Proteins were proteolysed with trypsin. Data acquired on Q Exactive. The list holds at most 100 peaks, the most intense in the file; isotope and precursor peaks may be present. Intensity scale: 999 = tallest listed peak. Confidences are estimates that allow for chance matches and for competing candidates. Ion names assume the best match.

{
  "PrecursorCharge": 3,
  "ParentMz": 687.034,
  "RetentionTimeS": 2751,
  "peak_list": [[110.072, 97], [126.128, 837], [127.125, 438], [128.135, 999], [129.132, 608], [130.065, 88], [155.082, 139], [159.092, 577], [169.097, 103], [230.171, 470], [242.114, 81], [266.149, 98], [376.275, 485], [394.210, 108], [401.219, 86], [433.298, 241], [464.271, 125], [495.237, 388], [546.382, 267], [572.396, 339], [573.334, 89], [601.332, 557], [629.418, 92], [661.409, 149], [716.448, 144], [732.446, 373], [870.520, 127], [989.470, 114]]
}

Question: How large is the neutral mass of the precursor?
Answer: 2058.080 Da, found by subtracting 1.00728 from the m/z and multiplying the difference by 3.

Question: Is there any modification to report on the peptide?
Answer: Yes, record a TMT 6/10/11-plex tag on the N-terminus and a TMT 6/10/11-plex tag on K15.

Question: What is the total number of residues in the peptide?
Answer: 15 amino acid residues.

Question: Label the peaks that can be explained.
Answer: 376.275 y1 +K(tmt), 572.396 y3 +PV, 629.418 y4 +G, 716.448 y5 +S, 870.520 y7 +PG, 464.271 b2 +(tmt)-FS, 601.332 b3 +H, 394.210 b4++ +W, 989.470 b6 +SD, 495.237 b6++, 573.334 a3, 155.082 internal PG, 242.114 internal SPG, 110.072 imm(H), 159.092 imm(W), 230.171 whole tag, 126.128 reporter, 127.125 reporter, 128.135 reporter, 129.132 reporter

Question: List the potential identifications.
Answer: (tmt)-FSHWSDLSPGSGPVK(tmt) [0.99]

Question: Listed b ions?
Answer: b2, b3, b4 and b6.

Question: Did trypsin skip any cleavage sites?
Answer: None.